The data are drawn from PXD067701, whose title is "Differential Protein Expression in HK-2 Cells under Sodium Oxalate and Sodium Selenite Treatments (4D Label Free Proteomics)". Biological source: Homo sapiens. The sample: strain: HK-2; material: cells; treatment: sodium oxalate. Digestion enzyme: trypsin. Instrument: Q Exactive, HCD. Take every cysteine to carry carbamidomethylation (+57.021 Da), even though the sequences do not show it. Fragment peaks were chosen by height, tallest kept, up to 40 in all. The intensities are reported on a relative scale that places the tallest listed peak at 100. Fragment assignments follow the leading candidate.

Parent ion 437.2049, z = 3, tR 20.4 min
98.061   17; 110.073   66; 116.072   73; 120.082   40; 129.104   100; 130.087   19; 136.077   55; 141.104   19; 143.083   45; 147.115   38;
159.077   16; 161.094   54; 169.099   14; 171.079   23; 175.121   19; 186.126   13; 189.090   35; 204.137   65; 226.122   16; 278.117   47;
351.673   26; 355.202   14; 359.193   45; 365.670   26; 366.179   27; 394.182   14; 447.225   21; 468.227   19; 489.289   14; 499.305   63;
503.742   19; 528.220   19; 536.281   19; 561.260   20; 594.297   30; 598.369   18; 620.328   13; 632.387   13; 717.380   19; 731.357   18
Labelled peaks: 147.115: y1 +K; 204.137: y2 +G; 447.225: y5 +AGD; 594.297: y6 +F; 731.357: y7 +H; 366.179: y7++; 468.227: y9++ +GF; 503.742: y10++ +A; 561.260: y11++ +D; 189.090: b2 +ST; 129.104: y1-H2O; 130.087: y1-NH3; 186.126: y2-H2O; 171.079: b2-H2O; 161.094: a2; 110.073: Imm-H; 120.082: Imm-F
Proposed sequence: STDAGFHFAGDGK
Confidence: high, 99%
Modified residues: none | Theoretical neutral mass: 1308.5735 Da | Error: +14.8 ppm | Backbone bonds with an ion: 8 of 12 | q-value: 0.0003 | Protein: Integrin beta-1 (ITGB1, P05556) | Position in protein: 277-289 | Protein's organism: Homo sapiens | Precursor neutral mass: 1308.593 Da | Peptide ends: one end was not made by the enzyme | Order not shown by the fragments: S1-T2, G5-F6, A9-D11